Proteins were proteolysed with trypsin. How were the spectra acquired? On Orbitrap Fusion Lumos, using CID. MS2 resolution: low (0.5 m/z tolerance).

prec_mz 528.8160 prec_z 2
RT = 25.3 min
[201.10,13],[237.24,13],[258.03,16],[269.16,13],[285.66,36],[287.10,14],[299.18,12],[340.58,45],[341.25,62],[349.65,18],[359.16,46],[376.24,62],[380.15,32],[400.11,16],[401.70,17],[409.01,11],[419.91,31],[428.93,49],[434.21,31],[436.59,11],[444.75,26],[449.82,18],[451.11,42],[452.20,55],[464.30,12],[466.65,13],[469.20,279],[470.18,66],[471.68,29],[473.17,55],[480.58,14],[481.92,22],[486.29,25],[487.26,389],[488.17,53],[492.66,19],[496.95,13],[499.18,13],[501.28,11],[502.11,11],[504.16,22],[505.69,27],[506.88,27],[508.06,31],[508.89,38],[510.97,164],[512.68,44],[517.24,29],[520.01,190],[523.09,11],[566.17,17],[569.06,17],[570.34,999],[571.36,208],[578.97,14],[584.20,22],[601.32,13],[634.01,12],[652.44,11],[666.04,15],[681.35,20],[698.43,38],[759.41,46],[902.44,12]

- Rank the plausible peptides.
  SLGTQPPK(+229.16) - high

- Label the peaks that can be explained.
  376.24 [y1], 473.17 [y2], 570.34 [y3], 698.43 [y4], 359.16 [b4], 487.26 [b5], 584.20 [b6], 341.25 [b4-H2O], 469.20 [b5-H2O], 520.01 [p-H2O^2], 488.17 [b5 13C], 571.36 [y3 13C]

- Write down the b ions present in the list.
  b4, b5 and b6.

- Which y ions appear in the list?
  y1, y2, y3 and y4.

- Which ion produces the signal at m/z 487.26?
  m/z 487.26 is assigned as b5, that is, the first 5 residues (SLGTQ), charge 1+.

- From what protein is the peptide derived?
  Nucleolar and coiled-body phosphoprotein 1 (NOLC1, Q14978), residues 303 to 310.